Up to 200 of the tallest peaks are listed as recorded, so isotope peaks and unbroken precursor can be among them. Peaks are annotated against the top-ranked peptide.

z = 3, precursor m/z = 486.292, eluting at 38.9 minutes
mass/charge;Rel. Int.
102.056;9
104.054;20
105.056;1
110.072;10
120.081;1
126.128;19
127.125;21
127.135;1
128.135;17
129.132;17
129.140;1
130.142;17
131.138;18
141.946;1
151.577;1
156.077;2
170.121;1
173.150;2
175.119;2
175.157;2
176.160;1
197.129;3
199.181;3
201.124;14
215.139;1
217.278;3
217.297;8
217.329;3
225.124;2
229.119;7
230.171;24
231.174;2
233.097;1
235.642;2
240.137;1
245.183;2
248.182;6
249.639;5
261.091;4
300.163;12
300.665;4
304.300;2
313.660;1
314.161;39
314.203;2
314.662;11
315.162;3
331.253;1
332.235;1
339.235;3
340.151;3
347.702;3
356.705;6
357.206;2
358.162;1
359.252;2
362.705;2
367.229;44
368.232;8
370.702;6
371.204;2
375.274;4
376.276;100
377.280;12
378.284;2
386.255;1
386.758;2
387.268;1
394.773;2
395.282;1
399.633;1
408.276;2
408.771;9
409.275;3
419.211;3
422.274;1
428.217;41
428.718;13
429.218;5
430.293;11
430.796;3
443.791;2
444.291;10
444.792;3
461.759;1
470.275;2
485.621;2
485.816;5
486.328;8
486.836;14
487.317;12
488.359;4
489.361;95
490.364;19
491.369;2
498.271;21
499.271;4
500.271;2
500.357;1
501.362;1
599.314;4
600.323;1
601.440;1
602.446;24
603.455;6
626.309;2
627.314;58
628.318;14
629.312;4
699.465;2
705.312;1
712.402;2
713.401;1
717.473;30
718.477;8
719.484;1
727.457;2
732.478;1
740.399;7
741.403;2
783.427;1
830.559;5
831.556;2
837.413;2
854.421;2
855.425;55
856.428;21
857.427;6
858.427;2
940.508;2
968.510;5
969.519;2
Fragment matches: y1 at 376.276, y2 at 489.361, b3 at 627.314, b5 at 855.425, b1 at 367.229, b5^2 at 428.217, b3^2 at 314.161, y4 at 717.473, cleaved tag at 230.171, y3 at 602.446, b2 at 498.271, tag reporter at 127.125, b5 isotope at 856.428, imm. M at 104.054, tag reporter at 126.128, y2 isotope at 490.364, tag reporter at 131.138, tag reporter at 129.132, tag reporter at 128.135, tag reporter at 130.142, b3 isotope at 628.318, internal ID-CO at 201.124, b5^2 isotope at 428.718, y1 isotope at 377.280, b3^2 isotope at 314.662, imm. H at 110.072, imm. E at 102.056, b1 isotope at 368.232, y4 isotope at 718.477, internal ID at 229.119, b4 at 740.399, y3 isotope at 603.455, b5 2nd isotope at 857.427, b4^2 at 370.702, b2^2 at 249.639, b6 at 968.510, b5^2 2nd isotope at 429.218, y5 at 830.559, a3 at 599.314, b2 isotope at 499.271, internal ME at 261.091, a1 at 339.235, b3^2 2nd isotope at 315.162, b5-H2O^2 at 419.211, internal EID-H2O at 340.151, y2 2nd isotope at 491.369, y1 2nd isotope at 378.284, b4 isotope at 741.403, y1-NH3 at 359.252, a2 at 470.275, b4^2 isotope at 371.204, b5 3rd isotope at 858.427, a6 at 940.508, y2^2 at 245.183, y5 isotope at 831.556, b6 isotope at 969.519, b2 2nd isotope at 500.271, y4-H2O at 699.465, a4 at 712.402, cleaved tag isotope at 231.174, b5-H2O at 837.413, a4 isotope at 713.401, internal ME-CO at 233.097, a3 isotope at 600.323, y4 2nd isotope at 719.484, internal EID at 358.162, tag reporter at 129.140, tag reporter at 127.135, imm. M isotope at 105.056
Peptide call: [+229.1629]-HMEIDIIK[+229.1629] (0.99)
PTMs: a TMT 6/10/11-plex tag on the N-terminus and a TMT 6/10/11-plex tag on K8
Bond coverage: 7 of 7
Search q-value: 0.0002
Stretches of unproven order: none

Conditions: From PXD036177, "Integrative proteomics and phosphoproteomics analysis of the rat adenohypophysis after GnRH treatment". Derived from Rattus norvegicus. Sample details: material: adenohypophysis; multiplexed conditions: negative control and GnRH (gonadorelin) treated. The protease used was trypsin. Instrument: Q Exactive HF (fragmentation by HCD).